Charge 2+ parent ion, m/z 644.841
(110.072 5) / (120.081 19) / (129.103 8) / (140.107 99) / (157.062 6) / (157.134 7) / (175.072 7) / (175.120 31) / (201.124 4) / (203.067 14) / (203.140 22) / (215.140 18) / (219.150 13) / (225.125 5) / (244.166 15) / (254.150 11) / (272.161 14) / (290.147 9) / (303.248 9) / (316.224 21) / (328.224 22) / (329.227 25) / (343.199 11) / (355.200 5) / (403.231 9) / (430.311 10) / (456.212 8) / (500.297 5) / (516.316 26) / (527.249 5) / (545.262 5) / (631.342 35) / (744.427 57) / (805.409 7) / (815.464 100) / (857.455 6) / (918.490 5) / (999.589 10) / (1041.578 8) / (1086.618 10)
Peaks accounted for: 175.072 = a(2), 175.120 = y(1), 203.067 = b(2), 244.166 = internal SK(prop)-CO, 254.150 = internal SK(prop)-H2O, 272.161 = internal SK(prop), 290.147 = y(2), 343.199 = internal SK(prop)A, 403.231 = y(3), 456.212 = b(4)-H2O, 500.297 = y(8)(2+), 516.316 = y(4), 527.249 = b(5)-H2O, 545.262 = b(5), 631.342 = y(5), 744.427 = y(6), 815.464 = y(7), 999.589 = y(8), 1086.618 = y(9)
Proposed sequence: SDSK(prop)ALDLLDR - high, 90%
Modified residues: propionylation on K4 | Elemental formula: C54H93N15O21 | Calculated mass: 1287.6670 Da | Matched intensity: 54% | Bond coverage: 9 of 10 | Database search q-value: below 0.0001 | Organism: Homo sapiens

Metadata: The sample was taken from Homo sapiens. Experimental condition: strain: U2OS; material: cells (histone gel bands from total extract). Enzyme used for proteolysis: trypsin. Which instrument and fragmentation? Q Exactive HF and HCD.